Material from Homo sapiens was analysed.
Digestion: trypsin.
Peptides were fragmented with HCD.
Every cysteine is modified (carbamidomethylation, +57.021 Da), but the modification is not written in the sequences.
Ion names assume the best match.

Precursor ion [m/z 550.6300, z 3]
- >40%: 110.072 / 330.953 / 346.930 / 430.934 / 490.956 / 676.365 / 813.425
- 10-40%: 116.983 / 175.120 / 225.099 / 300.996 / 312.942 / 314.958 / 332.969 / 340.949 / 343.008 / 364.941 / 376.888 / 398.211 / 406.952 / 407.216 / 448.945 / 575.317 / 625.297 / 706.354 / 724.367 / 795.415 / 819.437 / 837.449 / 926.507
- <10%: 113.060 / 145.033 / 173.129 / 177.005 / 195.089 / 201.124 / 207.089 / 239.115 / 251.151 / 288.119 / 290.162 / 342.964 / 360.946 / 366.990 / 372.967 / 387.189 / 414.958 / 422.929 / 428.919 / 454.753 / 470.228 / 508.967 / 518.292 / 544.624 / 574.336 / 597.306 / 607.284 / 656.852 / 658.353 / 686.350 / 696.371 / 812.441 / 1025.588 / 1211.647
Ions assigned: 175.12 is y1, 518.29 is y4, 575.32 is y5, 676.37 is y6, 813.43 is y7, 407.22 is y7(2+), 926.51 is y8, 1025.59 is y9, 1211.65 is y11, 656.85 is y12(2+), 225.10 is b2, 625.30 is b6, 724.37 is b7, 837.45 is b8, 658.35 is y6-18, 795.42 is y7-18, 398.21 is y7-18(2+), 454.75 is y8-18(2+), 207.09 is b2-18, 607.28 is b6-18, 706.35 is b7-18, 819.44 is b8-18, 597.31 is a6, 696.37 is a7, 544.62 is precursor-18(3+), 288.12 is int TGE, 387.19 is int TGEV, 110.07 is Imm-H
Suggested sequence: HSITGEVIHTGTLQ(deam)R (high)
Modified residues: deamidation on Q14
Chemical formula: C70H116N22O24
Calculated monoisotopic mass: 1648.8533 Da
Precursor error: +9.0 ppm
Share of listed intensity explained: 41%
Cleavages seen: 10 of 14
From protein: Zinc finger protein 816 (ZNF816, Q0VGE8)
Protein's organism: Homo sapiens